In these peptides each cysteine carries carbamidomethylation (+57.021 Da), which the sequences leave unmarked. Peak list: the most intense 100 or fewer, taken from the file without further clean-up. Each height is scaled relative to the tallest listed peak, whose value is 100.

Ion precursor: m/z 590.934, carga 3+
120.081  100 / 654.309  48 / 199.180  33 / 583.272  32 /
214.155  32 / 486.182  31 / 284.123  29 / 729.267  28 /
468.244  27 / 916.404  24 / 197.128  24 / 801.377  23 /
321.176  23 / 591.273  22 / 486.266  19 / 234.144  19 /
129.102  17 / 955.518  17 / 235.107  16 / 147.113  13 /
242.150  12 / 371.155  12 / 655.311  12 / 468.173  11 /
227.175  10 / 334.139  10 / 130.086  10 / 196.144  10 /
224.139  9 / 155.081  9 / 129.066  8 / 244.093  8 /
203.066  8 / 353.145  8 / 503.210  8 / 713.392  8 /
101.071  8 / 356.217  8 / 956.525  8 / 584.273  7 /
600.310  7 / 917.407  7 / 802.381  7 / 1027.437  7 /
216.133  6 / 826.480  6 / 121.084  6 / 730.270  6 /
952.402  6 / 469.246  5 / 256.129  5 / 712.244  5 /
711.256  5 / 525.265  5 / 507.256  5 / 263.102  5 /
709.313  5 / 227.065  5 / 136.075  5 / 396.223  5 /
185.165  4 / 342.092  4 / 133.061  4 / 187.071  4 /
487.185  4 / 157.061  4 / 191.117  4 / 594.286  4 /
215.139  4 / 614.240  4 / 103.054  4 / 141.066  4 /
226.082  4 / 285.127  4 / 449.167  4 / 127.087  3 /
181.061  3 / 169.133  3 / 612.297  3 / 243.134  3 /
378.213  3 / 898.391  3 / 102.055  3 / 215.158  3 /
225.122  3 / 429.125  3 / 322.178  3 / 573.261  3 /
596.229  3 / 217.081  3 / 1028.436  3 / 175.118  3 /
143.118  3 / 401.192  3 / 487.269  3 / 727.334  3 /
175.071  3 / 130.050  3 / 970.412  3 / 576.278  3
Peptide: QLPGESDQDFADFSSK (confidence 0.99)
Molecular formula: C76H111N19O30
Explained intensity: 67%
Bonds covered: 12 of 15
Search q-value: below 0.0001
Observed mass: 1769.780 Da
What each peak is: [(147.113, "y1"), (234.144, "y2"), (321.176, "y3"), (468.244, "y4"), (583.272, "y5"), (654.309, "y6"), (801.377, "y7"), (401.192, "y7^2"), (916.404, "y8"), (242.150, "b2"), (396.223, "b4"), (525.265, "b5"), (612.297, "b6"), (970.412, "b9"), (129.102, "y1-H2O"), (130.086, "y1-NH3"), (216.133, "y2-H2O"), (898.391, "y8-H2O"), (1027.437, "y9-NH3"), (224.139, "b2-H2O"), (225.122, "b2-NH3"), (378.213, "b4-H2O"), (507.256, "b5-H2O"), (594.286, "b6-H2O"), (709.313, "b7-H2O"), (952.402, "b9-H2O"), (101.071, "a1"), (214.155, "a2"), (127.087, "int(PG-CO)"), (155.081, "int(PG)"), (157.061, "int(SS-H2O)"), (175.071, "int(SS)"), (187.071, "int(GE)"), (203.066, "int(SD)"), (217.081, "int(ES)"), (235.107, "int(FS)"), (244.093, "int(DQ)"), (263.102, "int(DF)"), (284.123, "int(PGE)"), (334.139, "int(DFA)"), (371.155, "int(PGES)"), (449.167, "int(DFAD)"), (486.182, "int(PGESD)"), (614.240, "int(PGESDQ)"), (102.055, "imm(E)"), (120.081, "imm(F)"), (121.084, "imm(F) isotope"), (215.158, "a2 isotope"), (285.127, "int(PGE) isotope"), (322.178, "y3 isotope"), (469.246, "y4 isotope"), (487.185, "int(PGESD) isotope"), (584.273, "y5 isotope"), (655.311, "y6 isotope"), (802.381, "y7 isotope"), (917.407, "y8 isotope"), (1028.436, "y9-NH3 isotope")]

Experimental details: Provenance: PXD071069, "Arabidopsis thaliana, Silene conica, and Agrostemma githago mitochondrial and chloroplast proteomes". Sample details: organism: Arabidopsis thaliana; strain: Col-0; material: purified chloroplasts from rosette leaves; time: about 9 weeks after sowing; medium: potting mix, short day (10 h light); extract: PreOmics iST lysis, S-trap tryptic digest. The protease here was trypsin. Peptides were fragmented with HCD and the spectra were recorded on Q Exactive HF.